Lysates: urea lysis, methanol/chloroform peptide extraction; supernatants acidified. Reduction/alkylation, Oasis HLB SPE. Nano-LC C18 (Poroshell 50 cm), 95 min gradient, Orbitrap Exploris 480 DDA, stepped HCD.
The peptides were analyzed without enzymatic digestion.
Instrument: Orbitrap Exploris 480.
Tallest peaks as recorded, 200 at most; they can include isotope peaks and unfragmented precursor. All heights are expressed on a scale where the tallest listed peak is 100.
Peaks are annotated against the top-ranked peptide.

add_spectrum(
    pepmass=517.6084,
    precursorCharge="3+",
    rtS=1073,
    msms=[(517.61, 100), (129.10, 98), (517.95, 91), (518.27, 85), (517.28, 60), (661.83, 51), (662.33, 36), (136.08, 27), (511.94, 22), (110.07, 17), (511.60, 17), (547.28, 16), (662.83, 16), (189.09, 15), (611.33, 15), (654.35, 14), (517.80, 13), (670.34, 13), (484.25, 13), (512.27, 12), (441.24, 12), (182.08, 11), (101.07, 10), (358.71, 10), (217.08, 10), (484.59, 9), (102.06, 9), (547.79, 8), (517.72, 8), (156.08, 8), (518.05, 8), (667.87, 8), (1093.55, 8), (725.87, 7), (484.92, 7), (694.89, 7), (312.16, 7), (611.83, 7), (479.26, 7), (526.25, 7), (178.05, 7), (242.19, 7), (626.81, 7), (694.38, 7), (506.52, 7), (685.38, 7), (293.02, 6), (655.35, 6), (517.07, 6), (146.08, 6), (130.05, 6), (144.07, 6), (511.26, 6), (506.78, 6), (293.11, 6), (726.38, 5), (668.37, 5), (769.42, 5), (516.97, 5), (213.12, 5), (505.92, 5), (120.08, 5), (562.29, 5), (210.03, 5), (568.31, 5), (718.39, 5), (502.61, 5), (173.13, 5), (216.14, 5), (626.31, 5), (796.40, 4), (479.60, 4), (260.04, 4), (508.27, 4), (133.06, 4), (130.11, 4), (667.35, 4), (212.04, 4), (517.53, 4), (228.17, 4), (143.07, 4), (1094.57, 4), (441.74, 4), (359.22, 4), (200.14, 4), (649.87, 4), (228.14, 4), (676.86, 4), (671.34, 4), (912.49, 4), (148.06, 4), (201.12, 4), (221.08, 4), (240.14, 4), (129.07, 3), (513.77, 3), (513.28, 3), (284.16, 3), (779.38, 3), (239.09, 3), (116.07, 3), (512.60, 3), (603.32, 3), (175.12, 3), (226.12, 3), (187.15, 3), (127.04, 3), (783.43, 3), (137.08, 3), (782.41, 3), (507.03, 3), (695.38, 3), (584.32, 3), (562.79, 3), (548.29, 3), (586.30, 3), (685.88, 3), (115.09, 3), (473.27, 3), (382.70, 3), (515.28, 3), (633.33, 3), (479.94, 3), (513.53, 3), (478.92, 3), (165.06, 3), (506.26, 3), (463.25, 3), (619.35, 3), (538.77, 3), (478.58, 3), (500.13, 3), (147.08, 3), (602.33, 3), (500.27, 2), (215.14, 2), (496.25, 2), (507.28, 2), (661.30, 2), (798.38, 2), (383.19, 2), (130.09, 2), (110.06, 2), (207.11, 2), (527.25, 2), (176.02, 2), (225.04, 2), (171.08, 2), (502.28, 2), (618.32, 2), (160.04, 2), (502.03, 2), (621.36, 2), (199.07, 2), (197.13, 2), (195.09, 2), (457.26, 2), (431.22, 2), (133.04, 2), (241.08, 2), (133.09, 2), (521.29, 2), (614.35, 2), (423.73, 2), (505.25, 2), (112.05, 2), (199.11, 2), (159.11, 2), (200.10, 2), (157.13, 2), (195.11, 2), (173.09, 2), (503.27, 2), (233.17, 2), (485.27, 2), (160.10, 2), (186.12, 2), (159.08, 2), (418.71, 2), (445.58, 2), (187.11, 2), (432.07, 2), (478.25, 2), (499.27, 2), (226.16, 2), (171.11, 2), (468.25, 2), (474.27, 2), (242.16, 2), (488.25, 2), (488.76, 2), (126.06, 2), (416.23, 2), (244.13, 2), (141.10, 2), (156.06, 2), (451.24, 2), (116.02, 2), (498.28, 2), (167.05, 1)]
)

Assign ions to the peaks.
182.08 [y1]; 526.25 [y4]; 654.35 [y5]; 782.41 [y6]; 441.24 [y7 2+]; 1093.55 [y9]; 547.28 [y9 2+]; 611.33 [y10 2+]; 667.87 [y11 2+]; 718.39 [y12 2+]; 479.26 [y12 3+]; 217.08 [b2]; 670.34 [b6]; 769.42 [b7]; 513.28 [b9 2+]; 685.38 [b12 2+]; 293.11 [y2-H2O]; 382.70 [y6-H2O 2+]; 383.19 [y6-NH3 2+]; 538.77 [y9-NH3 2+]; 602.33 [y10-H2O 2+]; 199.07 [b2-H2O]; 312.16 [b3-H2O]; 1094.57 [b10-H2O]; 676.86 [b12-NH3 2+]; 189.09 [a2]; 511.60 [prec-H2O 3+]; 511.94 [prec-NH3 3+]; 517.61 [prec 3+]; 568.31 [internal-PDVQK]; 101.07 [Q immonium]; 102.06 [E immonium]; 136.08 [Y immonium]; 137.08 [Y immonium isotope]; 441.74 [y7 2+ isotope]; 479.60 [y12 3+ isotope]; 479.94 [y12 3+ 2nd isotope]; 512.27 [prec-NH3 3+ isotope]; 512.60 [prec-NH3 3+ 2nd isotope]; 517.95 [prec 3+ isotope]; 527.25 [y4 isotope]; 547.79 [y9 2+ isotope]; 548.29 [y9 2+ 2nd isotope]; 611.83 [y10 2+ isotope]; 655.35 [y5 isotope]; 668.37 [y11 2+ isotope]; 671.34 [b6 isotope]; 685.88 [b12 2+ isotope]

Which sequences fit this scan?
DTIKPDVQKSKEY
Probability: 0.99
Other candidates: n/a